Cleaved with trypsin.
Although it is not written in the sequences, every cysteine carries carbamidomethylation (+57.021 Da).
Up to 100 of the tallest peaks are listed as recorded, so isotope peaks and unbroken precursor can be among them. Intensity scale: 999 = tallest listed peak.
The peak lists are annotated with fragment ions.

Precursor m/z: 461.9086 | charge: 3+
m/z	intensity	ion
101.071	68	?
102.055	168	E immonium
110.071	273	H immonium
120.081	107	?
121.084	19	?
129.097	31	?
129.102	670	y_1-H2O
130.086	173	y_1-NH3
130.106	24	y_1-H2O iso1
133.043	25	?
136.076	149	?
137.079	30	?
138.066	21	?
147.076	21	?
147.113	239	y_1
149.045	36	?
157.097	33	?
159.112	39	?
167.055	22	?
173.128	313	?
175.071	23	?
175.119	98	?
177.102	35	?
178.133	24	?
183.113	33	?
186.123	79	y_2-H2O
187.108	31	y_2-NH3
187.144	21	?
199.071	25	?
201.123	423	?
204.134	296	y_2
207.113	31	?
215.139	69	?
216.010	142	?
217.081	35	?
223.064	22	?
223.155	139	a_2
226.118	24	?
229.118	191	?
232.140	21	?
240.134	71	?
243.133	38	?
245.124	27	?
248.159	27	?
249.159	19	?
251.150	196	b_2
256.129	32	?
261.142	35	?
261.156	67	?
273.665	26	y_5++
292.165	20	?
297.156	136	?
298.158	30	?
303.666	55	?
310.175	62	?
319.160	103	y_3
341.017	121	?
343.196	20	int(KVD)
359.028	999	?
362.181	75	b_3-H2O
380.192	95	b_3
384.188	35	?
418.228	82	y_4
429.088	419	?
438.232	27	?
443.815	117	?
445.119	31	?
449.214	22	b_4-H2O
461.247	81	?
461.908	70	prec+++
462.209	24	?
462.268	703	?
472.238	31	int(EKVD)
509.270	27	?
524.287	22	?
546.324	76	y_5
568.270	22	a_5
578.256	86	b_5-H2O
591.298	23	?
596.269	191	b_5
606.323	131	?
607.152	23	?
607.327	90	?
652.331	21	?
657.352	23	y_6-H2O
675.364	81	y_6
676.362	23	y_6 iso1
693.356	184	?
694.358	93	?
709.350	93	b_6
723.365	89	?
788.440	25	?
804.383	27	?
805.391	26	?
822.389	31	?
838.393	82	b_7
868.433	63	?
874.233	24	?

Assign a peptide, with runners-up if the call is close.
HLESELEKVDGK (0.99)

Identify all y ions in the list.
y1, y2, y3, y4, y5 and y6.

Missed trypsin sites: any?
No cut occurred after K8, so the count is 1.

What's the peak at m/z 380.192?
The ion observed at m/z 380.192 is b_3. It represents the first 3 residues (HLE), charge 1+.

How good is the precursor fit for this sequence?
The calculated m/z comes out at 461.9087, for an error of -0.1 ppm.